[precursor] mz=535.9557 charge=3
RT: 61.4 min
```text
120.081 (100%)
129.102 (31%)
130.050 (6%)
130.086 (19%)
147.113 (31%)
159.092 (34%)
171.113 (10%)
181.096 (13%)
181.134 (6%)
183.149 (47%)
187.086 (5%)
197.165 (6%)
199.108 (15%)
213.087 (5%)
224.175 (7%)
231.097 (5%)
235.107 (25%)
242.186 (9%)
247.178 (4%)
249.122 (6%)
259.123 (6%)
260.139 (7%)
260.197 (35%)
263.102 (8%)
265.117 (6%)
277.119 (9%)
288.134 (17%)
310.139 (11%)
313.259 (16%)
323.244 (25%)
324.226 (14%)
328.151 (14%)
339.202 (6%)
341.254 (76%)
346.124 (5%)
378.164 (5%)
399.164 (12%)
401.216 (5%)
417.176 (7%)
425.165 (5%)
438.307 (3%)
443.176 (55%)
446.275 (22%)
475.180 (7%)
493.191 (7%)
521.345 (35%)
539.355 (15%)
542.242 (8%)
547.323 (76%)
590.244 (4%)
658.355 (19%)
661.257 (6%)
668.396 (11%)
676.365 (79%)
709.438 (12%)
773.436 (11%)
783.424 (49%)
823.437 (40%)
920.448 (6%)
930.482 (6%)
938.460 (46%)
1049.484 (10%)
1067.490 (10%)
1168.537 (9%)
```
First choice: KIVPTEDFETWLK
Est. probability: 99%
Runners-up: n/a
Mods: none
Calculated monoisotopic mass: 1604.8450 Da
Explained intensity: 86%
Bond coverage: 11 of 12
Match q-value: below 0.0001
Species: Sordaria macrospora
Fragment ions: 120.081: Imm-F, 676.365: y5, 547.323: y4, 341.254: b3, 443.176: PTED internal, 783.424: b7, 938.460: y7, 823.437: y6, 521.345: b5-H2O, 260.197: y2, 159.092: Imm-W, 147.113: y1, 129.102: y1-H2O, 235.107: DF-CO internal, 323.244: b3-H2O, 446.275: y3, 130.086: y1-NH3, 658.355: y5-H2O, 288.134: TW internal, 313.259: a3, 199.108: PT internal, 539.355: b5, 328.151: PTE internal, 324.226: b3-NH3, 181.096: PT-H2O internal, 399.164: ETW-H2O internal, 310.139: PTE-H2O internal, 668.396: b6, 1049.484: y8-H2O, 171.113: PT-CO internal, 277.119: FE internal, 242.186: b2, 263.102: DF internal, 493.191: TEDF internal, 260.139: TW-CO internal, 417.176: ETW internal, 224.175: b2-H2O, 249.122: FE-CO internal, 920.448: y7-H2O, 346.124: TED internal, 213.087: TE-H2O internal, 378.164: FET internal, 401.216: TWL internal, 231.097: TE internal, 590.244: PTEDF internal, 438.307: b4

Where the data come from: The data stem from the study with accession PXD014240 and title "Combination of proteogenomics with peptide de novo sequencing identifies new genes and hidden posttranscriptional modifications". Sample organism: Sordaria macrospora. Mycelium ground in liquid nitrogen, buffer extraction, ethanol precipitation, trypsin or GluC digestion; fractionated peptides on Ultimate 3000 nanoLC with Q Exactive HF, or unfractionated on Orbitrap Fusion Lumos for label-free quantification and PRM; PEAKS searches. enzyme=trypsin.